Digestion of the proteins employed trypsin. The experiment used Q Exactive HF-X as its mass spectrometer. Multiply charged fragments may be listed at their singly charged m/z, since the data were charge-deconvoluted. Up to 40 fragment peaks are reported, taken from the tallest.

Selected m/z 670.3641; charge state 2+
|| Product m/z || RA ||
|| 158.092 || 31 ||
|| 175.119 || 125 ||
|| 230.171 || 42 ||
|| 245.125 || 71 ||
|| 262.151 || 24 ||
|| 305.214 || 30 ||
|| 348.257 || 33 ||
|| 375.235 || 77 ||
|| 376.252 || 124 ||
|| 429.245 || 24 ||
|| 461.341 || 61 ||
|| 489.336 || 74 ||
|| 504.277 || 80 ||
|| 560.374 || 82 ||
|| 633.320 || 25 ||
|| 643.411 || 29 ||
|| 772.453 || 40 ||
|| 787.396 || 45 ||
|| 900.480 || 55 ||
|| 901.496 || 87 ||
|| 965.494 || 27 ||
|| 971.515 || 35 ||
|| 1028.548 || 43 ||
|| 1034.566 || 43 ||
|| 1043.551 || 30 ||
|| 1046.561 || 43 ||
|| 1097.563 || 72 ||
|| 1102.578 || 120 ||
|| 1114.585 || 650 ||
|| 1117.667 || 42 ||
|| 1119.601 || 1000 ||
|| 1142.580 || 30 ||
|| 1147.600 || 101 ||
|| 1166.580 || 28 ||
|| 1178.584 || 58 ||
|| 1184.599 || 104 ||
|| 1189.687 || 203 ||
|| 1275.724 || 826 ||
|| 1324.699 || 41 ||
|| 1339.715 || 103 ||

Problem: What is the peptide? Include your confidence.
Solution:
1) [+304.2071]-AIAM[+15.9949]EEISR | very high, 99%

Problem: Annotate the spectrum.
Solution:
y1-NH3 158.09
y1 175.12
y2-NH3 245.13
y2 262.15
whole tag 305.21
a1 348.26
y3 375.24
b1 376.25
a2 461.34
b2 489.34
y4 504.28
b3 560.37
y5 633.32
b4-CH4SO 643.41
b5-CH4SO 772.45
y7-CH4SO 787.40
y8-CH4SO 900.48
b6-CH4SO 901.50
b6 965.49
b8-H2O 1147.60
p 1339.72